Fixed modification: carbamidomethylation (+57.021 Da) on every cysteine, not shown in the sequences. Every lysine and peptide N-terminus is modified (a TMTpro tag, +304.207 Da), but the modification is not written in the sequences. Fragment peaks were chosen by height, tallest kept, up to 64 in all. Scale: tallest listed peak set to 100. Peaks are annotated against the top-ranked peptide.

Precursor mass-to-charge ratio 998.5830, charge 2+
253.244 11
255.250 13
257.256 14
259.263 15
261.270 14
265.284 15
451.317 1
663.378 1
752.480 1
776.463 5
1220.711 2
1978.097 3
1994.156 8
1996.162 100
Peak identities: 451.317 = y1 +K, 752.480 = y4 +TSL, 663.378 = b3 +LNM, 776.463 = b4 +L, 1996.162 = prec
Proposed peptides:
- LNMLPEEITSLK | fairly high
Mods: only the fixed ones; Elemental formula: C77[13C]14H156N16[15N]4O26S; Monoisotopic mass: 1995.1571 Da; Mass error: -2.9 ppm; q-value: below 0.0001

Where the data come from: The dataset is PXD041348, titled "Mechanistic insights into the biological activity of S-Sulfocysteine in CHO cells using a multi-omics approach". In terms of species, the sample is from Cricetulus griseus. Conditions of this sample: run type: fraction series; strain: CHO-K1 GS; material: cells; extract: tryptic peptides, high pH reversed-phase fraction; fraction: fraction 3. Digestion protease: trypsin. The instrument in this experiment was timsTOF Pro.